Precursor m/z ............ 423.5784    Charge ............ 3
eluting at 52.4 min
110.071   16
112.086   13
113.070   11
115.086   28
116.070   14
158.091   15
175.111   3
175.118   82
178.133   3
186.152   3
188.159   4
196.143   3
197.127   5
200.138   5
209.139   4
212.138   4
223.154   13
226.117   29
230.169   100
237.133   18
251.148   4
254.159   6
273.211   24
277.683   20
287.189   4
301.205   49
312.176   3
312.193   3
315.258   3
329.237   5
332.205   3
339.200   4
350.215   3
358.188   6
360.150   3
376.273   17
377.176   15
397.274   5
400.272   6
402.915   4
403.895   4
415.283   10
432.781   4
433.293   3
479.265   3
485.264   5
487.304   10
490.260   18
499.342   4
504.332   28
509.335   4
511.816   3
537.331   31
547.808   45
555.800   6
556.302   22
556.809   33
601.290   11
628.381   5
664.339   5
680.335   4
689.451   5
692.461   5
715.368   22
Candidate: [TMT6plex]-APRPQLSDR
Probability correct: 95%
Other candidates: none
Modifications: a TMT 6/10/11-plex tag on the N-terminus; Elemental formula: C51[13C]4H94N17[15N]O16; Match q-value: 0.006; Neutral mass: 1267.713 Da
Fragment matches: 230.169 (cleaved tag) | 175.118 (y(1)+) | 301.205 (b(1)+) | 547.808 (b(8)++) | 537.331 (b(3)-NH3+) | 273.211 (a(1)+) | 715.368 (y(6)+) | 277.683 (b(3)++) | 490.260 (y(4)+) | 158.091 (y(1)-NH3+) | 377.176 (y(3)+) | 112.086 (imm. R-NH3) | 601.290 (y(5)-NH3+) | 358.188 (y(6)++) | 339.200 (internal PQL) | 360.150 (y(3)-NH3+)

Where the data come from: The study covers Mus musculus and Rattus norvegicus. Proteins digested with trypsin, TMT 10-plex labelled, pooled, high-pH RP fractionated; biotinylated (formerly S-nitrosated) peptides enriched by avidin affinity; nano-LC C18 on Orbitrap, data-dependent CID MS/MS. Peptides were produced with trypsin as the protease. Measured on Q Exactive HF.